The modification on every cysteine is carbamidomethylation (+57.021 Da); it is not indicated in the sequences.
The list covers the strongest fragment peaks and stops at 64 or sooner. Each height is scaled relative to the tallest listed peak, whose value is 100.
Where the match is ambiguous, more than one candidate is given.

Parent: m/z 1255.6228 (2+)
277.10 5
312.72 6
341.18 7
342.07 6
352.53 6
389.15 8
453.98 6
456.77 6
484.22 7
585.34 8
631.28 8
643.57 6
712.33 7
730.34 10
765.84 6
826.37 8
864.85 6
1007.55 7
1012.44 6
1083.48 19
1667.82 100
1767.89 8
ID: IGMAEEIVPLFQVAWNDAANPD[-18.0106]K (very low)
Fragment ions: y3 341.18, b5-H2O 484.22, PLFQV internal 585.34, b6 631.28, y7 712.33, y8 826.37, y9 1012.44, y10 1083.48, y15 1667.82

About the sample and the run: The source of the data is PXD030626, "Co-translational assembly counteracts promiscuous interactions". The sample comes from Saccharomyces cerevisiae. Sample details: material: affinity pull-down eluate. The proteins were cleaved with trypsin. Which instrument? Orbitrap Fusion Lumos. The peak lists were processed by MaxQuant, which moves fragments of known charge to their 1+ m/z.